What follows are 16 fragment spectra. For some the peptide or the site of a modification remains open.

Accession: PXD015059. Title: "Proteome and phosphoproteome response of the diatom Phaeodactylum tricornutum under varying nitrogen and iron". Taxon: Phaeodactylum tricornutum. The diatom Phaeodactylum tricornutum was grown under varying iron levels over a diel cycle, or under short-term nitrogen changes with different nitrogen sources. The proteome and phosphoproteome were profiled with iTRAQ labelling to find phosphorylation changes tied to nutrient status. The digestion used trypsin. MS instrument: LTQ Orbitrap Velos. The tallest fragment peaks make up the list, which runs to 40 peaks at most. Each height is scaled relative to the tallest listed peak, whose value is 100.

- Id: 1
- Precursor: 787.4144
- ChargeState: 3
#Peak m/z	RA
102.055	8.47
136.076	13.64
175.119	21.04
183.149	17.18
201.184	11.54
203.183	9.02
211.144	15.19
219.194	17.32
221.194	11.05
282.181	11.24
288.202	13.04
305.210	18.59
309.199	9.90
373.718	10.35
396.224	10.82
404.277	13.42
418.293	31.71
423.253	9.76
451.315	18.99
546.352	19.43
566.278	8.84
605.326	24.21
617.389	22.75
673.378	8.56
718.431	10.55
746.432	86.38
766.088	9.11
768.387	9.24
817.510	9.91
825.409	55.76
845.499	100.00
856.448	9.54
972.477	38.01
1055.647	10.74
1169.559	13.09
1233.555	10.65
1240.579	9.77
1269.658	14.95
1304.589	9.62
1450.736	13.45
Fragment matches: 102.055: Imm-E, 136.076: Imm-Y, 175.119: y1, 183.149: int PL-CO, 211.144: int PL, 282.181: int PLA, 288.202: y2, 305.210: intact tag, 396.224: int PLAN, 418.293: b1, 546.352: b2, 605.326: y5, 617.389: b3, 746.432: b4, 768.387: y6, 817.510: a5, 825.409: y7, 845.499: b5, 972.477: y8, 1055.647: b7, 1169.559: y10-CH4SO, 1233.555: y10, 1304.589: y11, 1450.736: y13-CH4SO
Top candidate: [+304.2054]-IQAEVPLANM[+15.9949]FGYSTELR via the M+1 peak (prob. 99%)
Cleavages seen: 13 of 17

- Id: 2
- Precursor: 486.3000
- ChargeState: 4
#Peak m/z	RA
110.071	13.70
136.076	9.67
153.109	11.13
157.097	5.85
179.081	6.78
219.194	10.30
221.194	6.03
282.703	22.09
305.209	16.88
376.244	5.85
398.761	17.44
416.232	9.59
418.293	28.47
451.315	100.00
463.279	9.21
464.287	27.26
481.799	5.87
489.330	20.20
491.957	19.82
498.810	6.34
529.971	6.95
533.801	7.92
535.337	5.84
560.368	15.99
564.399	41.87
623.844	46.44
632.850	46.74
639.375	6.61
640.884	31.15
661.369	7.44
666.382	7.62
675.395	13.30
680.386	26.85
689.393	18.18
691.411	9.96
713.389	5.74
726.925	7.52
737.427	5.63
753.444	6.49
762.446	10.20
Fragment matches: 110.071: Imm-H, 282.703: y2 2+, 305.209: intact tag, 418.293: b1, 451.315: y1, 481.799: precursor-NH3 4+, 489.330: b2, 533.801: b8 2+, 535.337: y7 2+, 560.368: b3, 564.399: y2, 623.844: b10-H2O 2+, 632.850: b10 2+, 640.884: y9 2+, 680.386: b11-H2O 2+, 689.393: b11 2+, 691.411: y10 2+, 726.925: y11 2+, 737.427: b12-NH3 2+, 753.444: y12-H2O 2+, 762.446: y12 2+
Top candidate: [+304.2054]-IAATPNHGPTILK[+304.2054] via the M+1 peak (prob. 99%)
Cleavages seen: 9 of 12

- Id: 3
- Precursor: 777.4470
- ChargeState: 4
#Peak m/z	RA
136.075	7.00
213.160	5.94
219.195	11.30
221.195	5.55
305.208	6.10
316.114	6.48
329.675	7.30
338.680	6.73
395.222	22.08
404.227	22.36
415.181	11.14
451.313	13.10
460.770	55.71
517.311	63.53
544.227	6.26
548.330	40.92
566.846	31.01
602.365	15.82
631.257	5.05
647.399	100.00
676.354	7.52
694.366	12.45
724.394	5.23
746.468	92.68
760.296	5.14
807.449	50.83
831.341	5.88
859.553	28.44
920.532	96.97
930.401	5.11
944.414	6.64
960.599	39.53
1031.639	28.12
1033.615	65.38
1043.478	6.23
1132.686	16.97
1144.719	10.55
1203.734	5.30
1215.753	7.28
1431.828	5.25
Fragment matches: 213.160: int IV, 316.114: int AED, 415.181: int VAED, 451.313: y1, 548.330: y2, 647.399: y3, 676.354: b4-H2O, 694.366: b4, 746.468: y4, 807.449: b5, 859.553: y5, 920.532: b6, 960.599: y6, 1031.639: y7, 1033.615: b7, 1132.686: b8, 1144.719: y8, 1215.753: y9, 1431.828: y11
Top candidate: [+304.2054]-SQSSLLIVAEDVESEALATLVVN[-17.0265]K[+304.2054] (prob. 75%)

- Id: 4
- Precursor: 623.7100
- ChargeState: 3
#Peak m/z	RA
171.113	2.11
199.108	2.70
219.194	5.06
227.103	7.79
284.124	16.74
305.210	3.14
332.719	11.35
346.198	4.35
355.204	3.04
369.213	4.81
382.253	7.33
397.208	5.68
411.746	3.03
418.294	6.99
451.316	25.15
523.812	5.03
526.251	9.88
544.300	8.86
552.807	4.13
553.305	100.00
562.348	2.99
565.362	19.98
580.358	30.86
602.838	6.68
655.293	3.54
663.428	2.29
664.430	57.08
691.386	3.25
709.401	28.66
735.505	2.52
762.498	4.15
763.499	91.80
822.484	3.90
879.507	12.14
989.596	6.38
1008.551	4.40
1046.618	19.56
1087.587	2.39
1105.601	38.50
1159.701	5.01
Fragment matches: 171.113: int GL, 199.108: int PE-CO, 227.103: int PE, 284.124: int PEG, 305.210: intact tag, 346.198: y3-H2O 2+, 355.204: y3 2+, 397.208: int PEGL, 411.746: y4 2+, 418.294: b1, 451.316: y1, 526.251: int PEGLE, 544.300: y7-H2O 2+, 553.305: y7 2+, 562.348: y2-H2O, 565.362: b2, 580.358: y2, 602.838: y8 2+, 655.293: int PEGLEE, 664.430: b3, 691.386: y3-H2O, 709.401: y3, 735.505: a4, 763.499: b4, 822.484: y4, 879.507: y5, 989.596: b6, 1008.551: y6, 1046.618: b7, 1087.587: y7-H2O, 1105.601: y7, 1159.701: b8
Top candidate: [+304.2054]-LFVVPEGLEEK[+304.2054] via the M+1 peak (prob. 99%)
Cleavages seen: 10 of 10

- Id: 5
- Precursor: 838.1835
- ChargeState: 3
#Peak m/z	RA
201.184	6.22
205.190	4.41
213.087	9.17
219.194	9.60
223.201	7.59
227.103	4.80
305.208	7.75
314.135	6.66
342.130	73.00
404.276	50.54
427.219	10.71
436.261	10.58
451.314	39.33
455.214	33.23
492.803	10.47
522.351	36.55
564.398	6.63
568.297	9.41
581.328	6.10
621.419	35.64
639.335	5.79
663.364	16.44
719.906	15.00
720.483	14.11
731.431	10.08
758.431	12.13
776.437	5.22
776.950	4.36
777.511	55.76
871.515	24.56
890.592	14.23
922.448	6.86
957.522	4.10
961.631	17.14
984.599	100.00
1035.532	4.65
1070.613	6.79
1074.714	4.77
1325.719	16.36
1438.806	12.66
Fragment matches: 213.087: int PD, 342.130: int PDQ[+0.9840], 404.276: b1, 451.314: y1, 455.214: int LPDQ[+0.9840], 522.351: y2, 568.297: int PDQ[+0.9840]LI, 581.328: int PAGELL, 621.419: y3, 639.335: int PDQ[+0.9840]LIA, 720.483: y4, 758.431: b5, 777.511: y5, 871.515: b6, 890.592: y6, 961.631: y7, 984.599: b7, 1074.714: y8, 1325.719: b10, 1438.806: b11
Top candidate: [+304.2054]-VPAGELLPDQ[+0.9840]LIALGVVAK[+304.2054] (prob. 95%)
Precursor mass error: +5.9 ppm | Cleavages seen: 13 of 18

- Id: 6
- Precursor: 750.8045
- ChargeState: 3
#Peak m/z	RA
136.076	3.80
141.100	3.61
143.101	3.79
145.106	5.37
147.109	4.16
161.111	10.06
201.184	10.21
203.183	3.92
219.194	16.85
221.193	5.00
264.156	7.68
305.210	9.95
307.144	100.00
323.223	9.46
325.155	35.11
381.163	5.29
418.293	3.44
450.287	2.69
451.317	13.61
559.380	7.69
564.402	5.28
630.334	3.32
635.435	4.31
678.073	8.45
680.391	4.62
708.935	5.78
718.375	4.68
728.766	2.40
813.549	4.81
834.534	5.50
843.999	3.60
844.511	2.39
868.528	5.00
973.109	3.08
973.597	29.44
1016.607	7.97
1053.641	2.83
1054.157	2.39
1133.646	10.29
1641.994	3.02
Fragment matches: 305.210: intact tag, 451.317: y1, 559.380: b5 2+, 564.402: y2, 635.435: y3, 708.935: b8 2+, 834.534: y5, 843.999: b11 2+, 868.528: y11 2+, 1133.646: y8
Top candidate: [+304.2054]-PLGLK[+304.2054]PSDAQALK[+304.2054] (prob. 99%)
Precursor mass error: +1.8 ppm | Cleavages seen: 6 of 12

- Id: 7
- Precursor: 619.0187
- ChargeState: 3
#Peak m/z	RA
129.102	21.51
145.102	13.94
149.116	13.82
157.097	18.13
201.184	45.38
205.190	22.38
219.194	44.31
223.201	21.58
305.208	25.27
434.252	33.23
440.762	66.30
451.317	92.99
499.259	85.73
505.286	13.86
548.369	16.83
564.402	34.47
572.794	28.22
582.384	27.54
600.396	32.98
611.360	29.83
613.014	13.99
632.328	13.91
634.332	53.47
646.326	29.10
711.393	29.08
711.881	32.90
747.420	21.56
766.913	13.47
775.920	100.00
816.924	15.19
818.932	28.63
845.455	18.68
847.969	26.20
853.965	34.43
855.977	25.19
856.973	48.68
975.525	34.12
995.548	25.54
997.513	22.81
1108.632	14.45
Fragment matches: 434.252: b1, 451.317: y1, 505.286: b2, 564.402: y2, 611.360: y7 2+, 613.014: precursor-H2O 3+, 634.332: b3, 711.393: y9 2+, 747.420: b4, 995.548: y5, 997.513: b6, 1108.632: y6
Top candidate: [+304.2054]-EAEIIDFFLK[+304.2054] with a sodium ion in place of a proton (+21.982 Da); the site is not settled (prob. 90%)

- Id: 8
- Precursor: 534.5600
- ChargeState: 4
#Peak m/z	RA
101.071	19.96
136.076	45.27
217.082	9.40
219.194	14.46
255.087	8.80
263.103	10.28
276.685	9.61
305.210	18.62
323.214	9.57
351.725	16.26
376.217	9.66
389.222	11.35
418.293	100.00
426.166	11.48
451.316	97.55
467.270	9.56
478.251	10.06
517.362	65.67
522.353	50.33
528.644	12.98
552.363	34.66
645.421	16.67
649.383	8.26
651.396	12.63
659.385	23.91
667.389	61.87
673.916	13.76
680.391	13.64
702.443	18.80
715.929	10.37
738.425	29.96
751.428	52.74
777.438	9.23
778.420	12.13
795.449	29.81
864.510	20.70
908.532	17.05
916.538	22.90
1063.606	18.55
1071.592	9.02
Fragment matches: 101.071: Imm-Q, 136.076: Imm-Y, 217.082: int DT, 263.103: int DF, 276.685: y2 2+, 305.210: intact tag, 389.222: y4-H2O 2+, 418.293: b1, 426.166: int DFY, 451.316: y1, 517.362: b2, 552.363: y2, 645.421: b3, 649.383: y3-H2O, 667.389: y3, 702.443: b4, 777.438: y4-H2O, 778.420: y4-NH3, 795.449: y4, 908.532: y5, 916.538: b6, 1063.606: b7, 1071.592: y6
Top candidate: [+304.2054]-LVQGVDFYLQDTK[+304.2054] via the M+1 peak (prob. 99%)
Cleavages seen: 11 of 12

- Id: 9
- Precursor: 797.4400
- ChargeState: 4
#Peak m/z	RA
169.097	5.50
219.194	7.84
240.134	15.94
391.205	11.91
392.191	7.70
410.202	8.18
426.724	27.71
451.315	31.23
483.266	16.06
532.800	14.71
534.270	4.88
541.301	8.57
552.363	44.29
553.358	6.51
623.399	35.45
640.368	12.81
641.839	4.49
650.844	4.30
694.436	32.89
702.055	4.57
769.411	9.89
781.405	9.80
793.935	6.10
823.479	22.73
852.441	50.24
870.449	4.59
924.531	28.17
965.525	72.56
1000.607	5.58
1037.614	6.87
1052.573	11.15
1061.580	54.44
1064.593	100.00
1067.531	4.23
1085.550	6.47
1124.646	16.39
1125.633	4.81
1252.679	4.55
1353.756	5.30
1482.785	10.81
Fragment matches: 169.097: int PA, 240.134: int PAA, 451.315: y1, 552.363: y2, 623.399: y3, 694.436: y4, 781.405: b4, 823.479: y5, 852.441: b5, 924.531: y6, 965.525: b6, 1037.614: y7, 1052.573: y18-H2O 2+, 1061.580: y18 2+, 1064.593: b7, 1124.646: y8, 1353.756: y10, 1482.785: y11
Top candidate: [+304.2054]-TM[+15.9949]LDALVPAASTLVETQSLTEAATK[+304.2054] via the M+1 peak (prob. 99%)
Cleavages seen: 14 of 24

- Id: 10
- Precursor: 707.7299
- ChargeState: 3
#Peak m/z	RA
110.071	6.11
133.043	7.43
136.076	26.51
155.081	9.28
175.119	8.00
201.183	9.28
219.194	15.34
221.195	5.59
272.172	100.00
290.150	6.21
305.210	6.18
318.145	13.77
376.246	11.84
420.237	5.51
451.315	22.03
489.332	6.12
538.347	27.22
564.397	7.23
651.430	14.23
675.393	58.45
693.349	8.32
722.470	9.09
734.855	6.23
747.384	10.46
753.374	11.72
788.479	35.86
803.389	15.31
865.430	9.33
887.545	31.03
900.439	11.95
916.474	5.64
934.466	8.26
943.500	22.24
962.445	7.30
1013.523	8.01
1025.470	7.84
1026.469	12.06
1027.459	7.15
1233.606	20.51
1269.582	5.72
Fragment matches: 136.076: Imm-Y, 155.081: int PG, 175.119: y1, 272.172: y2, 305.210: intact tag, 318.145: int PGY, 376.246: b1, 489.332: b2, 675.393: b4, 788.479: b5, 803.389: y7, 887.545: b6, 916.474: y8, 1233.606: y11
Top candidate: [+304.2054]-AIADIVPGYISTEVDPR via the M+1 peak (prob. 99%)
Cleavages seen: 9 of 16

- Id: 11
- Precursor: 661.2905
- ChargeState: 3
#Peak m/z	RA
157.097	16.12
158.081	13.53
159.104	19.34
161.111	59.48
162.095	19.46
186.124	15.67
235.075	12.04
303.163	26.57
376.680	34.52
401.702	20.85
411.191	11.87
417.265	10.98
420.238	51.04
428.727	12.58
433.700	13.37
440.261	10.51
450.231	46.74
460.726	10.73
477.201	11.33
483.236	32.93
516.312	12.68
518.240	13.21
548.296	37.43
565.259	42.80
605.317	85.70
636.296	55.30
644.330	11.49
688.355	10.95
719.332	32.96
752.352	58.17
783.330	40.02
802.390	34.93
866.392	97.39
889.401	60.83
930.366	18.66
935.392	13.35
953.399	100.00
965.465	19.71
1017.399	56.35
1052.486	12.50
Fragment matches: 235.075: int M[+31.9898]A, 420.238: b1, 450.231: y4, 548.296: b2, 565.259: y5, 605.317: b3, 636.296: y6, 688.355: b4-CH4SO, 752.352: b4, 866.392: b5, 930.366: y8, 965.465: b6, 1017.399: y9, 1052.486: b7
Top candidate: [+304.2054]-DQGM[+15.9949]NVSMM[+31.9898]ADSTSR (prob. 60%); alternatively [+304.2054]-DQGM[+15.9949]NVSM[+31.9898]MADSTSR (prob. 30%)
The doubt is over which residue is modified.

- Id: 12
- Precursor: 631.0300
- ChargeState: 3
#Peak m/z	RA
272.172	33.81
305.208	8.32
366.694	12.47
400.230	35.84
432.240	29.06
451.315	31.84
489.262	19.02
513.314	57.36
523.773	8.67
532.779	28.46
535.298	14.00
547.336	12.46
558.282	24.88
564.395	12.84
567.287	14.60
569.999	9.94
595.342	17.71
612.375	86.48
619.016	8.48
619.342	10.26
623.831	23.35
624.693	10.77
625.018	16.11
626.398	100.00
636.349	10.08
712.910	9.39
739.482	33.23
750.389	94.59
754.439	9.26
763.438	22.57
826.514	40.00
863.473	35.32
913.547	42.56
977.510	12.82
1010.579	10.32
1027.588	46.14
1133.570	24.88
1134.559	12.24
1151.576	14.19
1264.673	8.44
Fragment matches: 272.172: y2, 400.230: y3, 513.314: y4, 535.298: b2, 619.342: y11-NH3 2+, 624.693: precursor-H2O 3+, 625.018: precursor-NH3 3+, 626.398: y5, 636.349: b3, 739.482: y6, 750.389: b4, 826.514: y7, 863.473: b5, 913.547: y8, 977.510: b6, 1027.588: y9, 1133.570: b8-H2O, 1134.559: b8-NH3, 1151.576: b8, 1264.673: b9
Top candidate: [+304.2054]-TETNINSSILLQPR via the M+1 peak (prob. 99%)
Cleavages seen: 11 of 13

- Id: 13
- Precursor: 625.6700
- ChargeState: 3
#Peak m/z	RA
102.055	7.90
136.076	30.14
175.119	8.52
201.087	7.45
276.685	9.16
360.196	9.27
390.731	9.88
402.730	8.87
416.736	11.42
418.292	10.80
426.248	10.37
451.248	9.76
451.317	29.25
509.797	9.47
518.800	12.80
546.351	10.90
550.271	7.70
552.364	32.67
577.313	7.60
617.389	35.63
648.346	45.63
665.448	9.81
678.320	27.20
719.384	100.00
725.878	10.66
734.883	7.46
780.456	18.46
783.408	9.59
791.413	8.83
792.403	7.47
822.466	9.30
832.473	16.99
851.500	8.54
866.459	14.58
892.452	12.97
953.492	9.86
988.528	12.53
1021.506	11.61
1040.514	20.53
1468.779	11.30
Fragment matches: 175.119: y1, 360.196: y7 2+, 577.313: y5, 648.346: b3, 719.384: b4, 832.473: b5, 866.459: y8, 953.492: y9, 988.528: b7-H2O, 1040.514: y10
Top candidate: [+304.2054]-DDLAISSFAAM[+15.9949]AIAR via the M+3 peak (prob. 99%)
Cleavages seen: 8 of 14

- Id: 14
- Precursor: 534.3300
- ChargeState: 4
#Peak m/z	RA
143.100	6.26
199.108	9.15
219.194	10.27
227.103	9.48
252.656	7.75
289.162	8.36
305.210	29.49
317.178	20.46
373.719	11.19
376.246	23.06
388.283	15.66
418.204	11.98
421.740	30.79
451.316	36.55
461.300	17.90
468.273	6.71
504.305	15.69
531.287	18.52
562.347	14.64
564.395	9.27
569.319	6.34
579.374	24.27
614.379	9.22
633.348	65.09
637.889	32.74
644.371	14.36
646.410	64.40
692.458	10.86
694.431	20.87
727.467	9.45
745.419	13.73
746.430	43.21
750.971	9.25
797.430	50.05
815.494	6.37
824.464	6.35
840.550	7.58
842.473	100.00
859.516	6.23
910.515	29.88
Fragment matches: 199.108: int PT, 289.162: y3, 305.210: intact tag, 376.246: b1, 418.204: y4, 421.740: y8 2+, 504.305: b2, 531.287: y5, 633.348: b3, 637.889: y9 2+, 644.371: y6, 646.410: b6 2+, 694.431: y10 2+, 745.419: y7, 746.430: b4, 750.971: y11 2+, 815.494: y12 2+, 824.464: y8-H2O, 842.473: y8, 859.516: b5
Top candidate: [+304.2054]-AQELLK[+304.2054]PTLLEGGR via the M+1 peak (prob. 99%)
Cleavages seen: 11 of 13

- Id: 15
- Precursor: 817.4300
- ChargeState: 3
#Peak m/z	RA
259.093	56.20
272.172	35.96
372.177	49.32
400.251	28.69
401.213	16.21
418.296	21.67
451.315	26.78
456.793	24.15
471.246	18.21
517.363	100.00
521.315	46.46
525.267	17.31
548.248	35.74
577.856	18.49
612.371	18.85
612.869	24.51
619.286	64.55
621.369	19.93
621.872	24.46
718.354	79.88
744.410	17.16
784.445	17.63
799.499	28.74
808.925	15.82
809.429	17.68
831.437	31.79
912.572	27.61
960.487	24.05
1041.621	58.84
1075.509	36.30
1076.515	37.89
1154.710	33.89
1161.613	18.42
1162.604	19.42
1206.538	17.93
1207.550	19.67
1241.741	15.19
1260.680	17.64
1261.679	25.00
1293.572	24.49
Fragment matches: 272.172: y2, 401.213: y3, 418.296: b1, 517.363: b2, 525.267: int PNALE, 548.248: y4, 619.286: y5, 718.354: y6, 799.499: b5, 831.437: y7, 912.572: b6, 960.487: y8, 1041.621: b7, 1075.509: y9, 1076.515: y9 iso1, 1154.710: b8, 1206.538: y10, 1207.550: y10 iso1, 1241.741: b9, 1293.572: y11
Top candidate: [+304.2054]-LVPNALELSMDEIVAM[+15.9949]EPR via the M+3 peak (prob. 99%)
Cleavages seen: 15 of 18

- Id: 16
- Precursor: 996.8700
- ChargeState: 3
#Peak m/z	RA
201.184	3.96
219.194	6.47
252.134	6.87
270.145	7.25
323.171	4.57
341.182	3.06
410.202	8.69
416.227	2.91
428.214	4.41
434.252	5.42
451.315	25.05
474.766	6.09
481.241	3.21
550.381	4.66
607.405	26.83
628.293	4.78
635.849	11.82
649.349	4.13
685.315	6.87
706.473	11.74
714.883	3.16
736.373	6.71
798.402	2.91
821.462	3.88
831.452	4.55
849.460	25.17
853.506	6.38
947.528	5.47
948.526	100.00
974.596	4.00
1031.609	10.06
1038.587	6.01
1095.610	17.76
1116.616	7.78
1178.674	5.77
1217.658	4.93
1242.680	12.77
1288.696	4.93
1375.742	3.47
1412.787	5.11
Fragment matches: 252.134: int PAT-H2O, 270.145: int PAT, 341.182: int PATA, 428.214: int PATAS, 434.252: b1, 451.315: y1, 550.381: y2, 607.405: y3, 649.349: b3, 706.473: y4, 736.373: b4, 821.462: a5, 831.452: b5-H2O, 849.460: b5, 853.506: y5, 948.526: b6, 1031.609: y8-CH4SO, 1038.587: y7, 1095.610: y8, 1116.616: b8, 1178.674: y9-CH4SO, 1217.658: b9, 1242.680: y9, 1288.696: b10, 1375.742: b11, 1412.787: y11
Top candidate: [+304.2054]-ESQSIVPATASAEGLFGGQM[+15.9949]VGVK[+304.2054] via the M+1 peak (prob. 99%)
Cleavages seen: 18 of 23